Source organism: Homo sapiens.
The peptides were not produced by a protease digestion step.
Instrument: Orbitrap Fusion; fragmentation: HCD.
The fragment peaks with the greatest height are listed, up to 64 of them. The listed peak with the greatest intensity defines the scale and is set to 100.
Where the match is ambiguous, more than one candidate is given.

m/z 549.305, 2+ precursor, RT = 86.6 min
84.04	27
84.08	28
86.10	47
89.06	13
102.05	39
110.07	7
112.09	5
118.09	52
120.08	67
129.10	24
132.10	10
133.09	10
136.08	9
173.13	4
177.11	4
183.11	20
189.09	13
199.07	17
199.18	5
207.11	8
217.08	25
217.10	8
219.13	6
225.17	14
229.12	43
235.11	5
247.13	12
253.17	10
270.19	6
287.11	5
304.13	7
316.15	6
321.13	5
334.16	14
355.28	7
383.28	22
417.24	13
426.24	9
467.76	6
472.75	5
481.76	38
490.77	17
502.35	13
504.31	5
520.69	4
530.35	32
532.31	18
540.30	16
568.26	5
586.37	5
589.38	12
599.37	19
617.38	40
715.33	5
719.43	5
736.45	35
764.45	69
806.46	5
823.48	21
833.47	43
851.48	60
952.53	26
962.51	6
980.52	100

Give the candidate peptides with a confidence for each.
RLIFSFSEV (99%)

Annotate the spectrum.
84.04  E-H2O immonium
86.10  L/I immonium
102.05  E immonium
112.09  R-NH3 immonium
118.09  y1
120.08  F immonium
189.09  internal SE-CO
199.07  internal SE-H2O
207.11  internal FS-CO
217.08  internal SE
217.10  internal FS-H2O
229.12  y2-H2O
235.11  internal FS
247.13  y2
253.17  b2-NH3
270.19  b2
316.15  y3-H2O
334.16  y3
355.28  a3
383.28  b3
417.24  b7-H2O²⁺
426.24  b7²⁺
481.76  b8-H2O²⁺
490.77  b8²⁺
502.35  a4
530.35  b4
540.30  p-H2O²⁺
568.26  y5
589.38  a5
599.37  b5-H2O
617.38  b5
715.33  y6
736.45  a6
764.45  b6
823.48  a7
833.47  b7-H2O
851.48  b7
952.53  a8
962.51  b8-H2O
980.52  b8

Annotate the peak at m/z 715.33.
Ion: y6. m/z: 715.33. Corresponds to the last 6 residues (FSFSEV), charge 1+.

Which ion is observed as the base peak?
The identity of the m/z 980.52 peak is b8: the first 8 residues (RLIFSFSE), charge 1+.